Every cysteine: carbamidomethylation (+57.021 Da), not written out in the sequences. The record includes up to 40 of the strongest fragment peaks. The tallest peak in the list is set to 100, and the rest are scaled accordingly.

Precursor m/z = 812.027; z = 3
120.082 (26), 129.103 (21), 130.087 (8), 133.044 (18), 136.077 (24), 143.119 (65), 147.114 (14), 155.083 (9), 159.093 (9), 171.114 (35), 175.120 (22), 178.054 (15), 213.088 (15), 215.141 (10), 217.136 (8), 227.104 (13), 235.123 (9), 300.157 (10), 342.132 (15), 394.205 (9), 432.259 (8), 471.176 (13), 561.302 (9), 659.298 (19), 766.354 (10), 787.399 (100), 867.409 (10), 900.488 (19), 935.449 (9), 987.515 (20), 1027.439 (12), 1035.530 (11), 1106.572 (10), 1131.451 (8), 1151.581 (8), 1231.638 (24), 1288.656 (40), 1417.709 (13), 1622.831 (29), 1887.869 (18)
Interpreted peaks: 120.08 = F immonium, 129.10 = y1-H2O, 130.09 = y1-NH3, 133.04 = C(cam) immonium, 143.12 = a2, 147.11 = y1, 155.08 = int. GP, 171.11 = b2, 213.09 = int. PD, 227.10 = int. PE, 300.16 = b3, 342.13 = int. PDE, 394.21 = y6++, 432.26 = y3, 471.18 = int. PDEE, 561.30 = y4, 787.40 = y6, 900.49 = y7, 987.52 = y8, 1231.64 = y10, 1288.66 = y11, 1417.71 = y12, 1887.87 = y16
Best match: AVESCPDEEEGPFSLPEEERK (99%)
Theoretical neutral mass: 2433.0642 Da
Bonds covered: 12 of 20
From protein: Rho guanine nucleotide exchange factor 18 (ARHGEF18, Q6ZSZ5)
Protein positions: 784-804
Taxon: Homo sapiens

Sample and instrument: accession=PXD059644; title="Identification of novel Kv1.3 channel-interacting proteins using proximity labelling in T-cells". The sample derives from Homo sapiens. Proximity-labelling proteomics to find proteins interacting with the Kv1.3 potassium channel in Jurkat T cells. TurboID was fused to the N or C terminus of Kv1.3, or to a C-terminal fusion lacking the PDZ-binding motif, and stably expressed. Biotinylated proteins (streptavidin pull-down) and whole-cell proteomes were compared with untransduced control cells (n=3 per group). Sample conditions: strain: Jurkat clone E6-1; material: cells; medium: RPMI-1640 with 10% FBS. Cleaved with trypsin. Instrument used: Q Exactive. Fragment m/z values are singly charged equivalents where a charge could be assigned, and as recorded otherwise.